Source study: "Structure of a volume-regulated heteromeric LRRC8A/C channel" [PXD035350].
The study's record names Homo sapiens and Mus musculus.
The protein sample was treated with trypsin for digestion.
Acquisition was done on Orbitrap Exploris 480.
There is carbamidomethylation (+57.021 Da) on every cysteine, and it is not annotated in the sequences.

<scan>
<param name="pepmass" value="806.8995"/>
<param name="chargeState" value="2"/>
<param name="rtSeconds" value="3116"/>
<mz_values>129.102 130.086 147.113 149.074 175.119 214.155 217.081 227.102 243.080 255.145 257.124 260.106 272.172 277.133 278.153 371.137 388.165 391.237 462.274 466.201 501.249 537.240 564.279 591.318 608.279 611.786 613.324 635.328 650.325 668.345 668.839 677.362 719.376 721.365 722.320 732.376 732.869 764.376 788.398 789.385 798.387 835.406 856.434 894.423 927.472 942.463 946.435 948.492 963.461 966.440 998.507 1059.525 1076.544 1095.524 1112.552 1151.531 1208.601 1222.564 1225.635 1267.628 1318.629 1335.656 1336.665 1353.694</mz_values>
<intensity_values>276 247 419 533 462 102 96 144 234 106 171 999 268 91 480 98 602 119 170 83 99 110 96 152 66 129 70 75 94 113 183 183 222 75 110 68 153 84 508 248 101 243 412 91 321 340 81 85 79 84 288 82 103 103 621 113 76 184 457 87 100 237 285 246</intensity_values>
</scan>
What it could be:
1) MQQLNAAHQEALMK: 0.99
Mods: none
Elemental formula: C67H113N21O21S2
Matched intensity: 65%
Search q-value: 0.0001
Annotation: 129.102 -> y_1-18, 130.086 -> y_1-17, 147.113 -> y_1, 243.080 -> b_2-17, 257.124 -> internal QQ, 260.106 -> b_2, 278.153 -> y_2, 371.137 -> b_3-17, 388.165 -> b_3, 391.237 -> y_3, 462.274 -> y_4, 466.201 -> internal AHQE, 501.249 -> b_4, 591.318 -> y_5, 611.786 -> b_11^2+, 613.324 -> y_11^2+, 668.345 -> y_12-18^2+, 668.839 -> y_12-17^2+, 719.376 -> y_6, 732.376 -> y_13-18^2+, 732.869 -> y_13-17^2+, 798.387 -> parent-17^2+, 856.434 -> y_7, 894.423 -> b_8, 927.472 -> y_8, 998.507 -> y_9, 1095.524 -> y_10-17, 1112.552 -> y_10, 1151.531 -> b_10, 1208.601 -> y_11-17, 1222.564 -> b_11, 1225.635 -> y_11, 1318.629 -> b_12-17, 1335.656 -> b_12, 1336.665 -> y_12-17, 1353.694 -> y_12